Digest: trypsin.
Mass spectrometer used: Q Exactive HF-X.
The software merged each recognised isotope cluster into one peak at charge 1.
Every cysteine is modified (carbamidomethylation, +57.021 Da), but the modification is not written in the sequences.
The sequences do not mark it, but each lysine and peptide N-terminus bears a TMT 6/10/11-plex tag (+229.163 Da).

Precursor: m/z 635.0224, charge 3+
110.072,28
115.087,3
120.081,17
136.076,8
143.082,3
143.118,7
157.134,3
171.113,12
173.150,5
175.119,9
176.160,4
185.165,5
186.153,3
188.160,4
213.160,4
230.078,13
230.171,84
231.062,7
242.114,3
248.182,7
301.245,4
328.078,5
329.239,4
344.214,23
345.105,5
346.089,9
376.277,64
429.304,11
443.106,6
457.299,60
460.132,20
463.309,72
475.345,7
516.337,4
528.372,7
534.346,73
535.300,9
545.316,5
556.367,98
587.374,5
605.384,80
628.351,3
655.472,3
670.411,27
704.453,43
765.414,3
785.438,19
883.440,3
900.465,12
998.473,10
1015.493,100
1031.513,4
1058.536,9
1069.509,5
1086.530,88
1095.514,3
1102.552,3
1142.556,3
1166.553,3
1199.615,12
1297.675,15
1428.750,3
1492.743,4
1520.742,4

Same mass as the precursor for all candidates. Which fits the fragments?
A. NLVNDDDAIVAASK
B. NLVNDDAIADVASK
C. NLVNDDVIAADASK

Chosen: A (NLVNDDDAIVAASK).

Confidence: 0.99
Marked peaks:
* 115.087 = internal AA-CO
* 143.082 = internal AA
* 143.118 = internal VA-CO
* 171.113 = internal VA
* 185.165 = internal LV-CO
* 213.160 = internal LV
* 230.078 = internal ND
* 230.171 = cleaved tag
* 231.062 = internal DD
* 344.214 = b1+
* 345.105 = internal NDD
* 346.089 = internal DDD
* 376.277 = y1+
* 429.304 = a2+
* 457.299 = b2+
* 460.132 = internal NDDD
* 463.309 = y2+
* 516.337 = y3-H2O+
* 528.372 = a3+
* 534.346 = y3+
* 556.367 = b3+
* 587.374 = y4-H2O+
* 605.384 = y4+
* 670.411 = b4+
* 704.453 = y5+
* 785.438 = b5+
* 883.440 = b6-NH3+
* 900.465 = b6+
* 998.473 = b7-NH3+
* 1015.493 = b7+
* 1058.536 = a8+
* 1069.509 = b8-NH3+
* 1086.530 = b8+
* 1199.615 = b9+
* 1428.750 = y12-H2O+